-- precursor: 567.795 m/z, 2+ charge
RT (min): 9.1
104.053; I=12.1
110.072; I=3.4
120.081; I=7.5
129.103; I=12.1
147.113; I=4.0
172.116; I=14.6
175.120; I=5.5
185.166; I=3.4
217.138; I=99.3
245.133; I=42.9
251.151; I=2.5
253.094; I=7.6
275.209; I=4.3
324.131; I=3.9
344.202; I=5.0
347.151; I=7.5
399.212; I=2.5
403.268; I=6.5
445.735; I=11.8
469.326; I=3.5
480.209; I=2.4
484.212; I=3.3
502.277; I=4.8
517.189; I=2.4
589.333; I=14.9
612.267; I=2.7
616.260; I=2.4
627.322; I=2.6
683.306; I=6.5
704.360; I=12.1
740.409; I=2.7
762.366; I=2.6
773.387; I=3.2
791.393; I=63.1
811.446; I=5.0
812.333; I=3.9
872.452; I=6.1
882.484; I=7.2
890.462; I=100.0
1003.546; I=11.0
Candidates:
  MIVSDGEGAKK: 0.90
PTMs: none
Elemental formula: C47H83N13O17S
Intensity explained: 80%
Backbone bonds with an ion: 8 of 10
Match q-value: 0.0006
Protein match: Glutamate N-acetyltransferase (argJ, P62065)
Location: 265-275
Protein's organism: Methanococcus maripaludis
Measured neutral mass: 1133.575 Da
Order not fixed by the main ion series: G6-E7, G8-A9
Peaks accounted for: imm(M) (104.053), y1-H2O (129.103), y1 (147.113), a2 (217.138), b2 (245.133), y2 (275.209), b3 (344.202), y4 (403.268), y9^2 (445.735), y10^2 (502.277), y6 (589.333), y7 (704.360), y8-H2O (773.387), y8 (791.393), y9-H2O (872.452), y9 (890.462), y10 (1003.546)

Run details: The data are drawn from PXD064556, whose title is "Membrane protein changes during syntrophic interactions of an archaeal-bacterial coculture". Species in the dataset: Nitratidesulfovibrio vulgaris str. Hildenborough and Methanococcus maripaludis S2. Sample details: material: whole cells; medium: CCMA medium, anaerobic, 37 °C; time: stationary phase. Digest: trypsin. Instrument and fragmentation method: Orbitrap Exploris 480, HCD.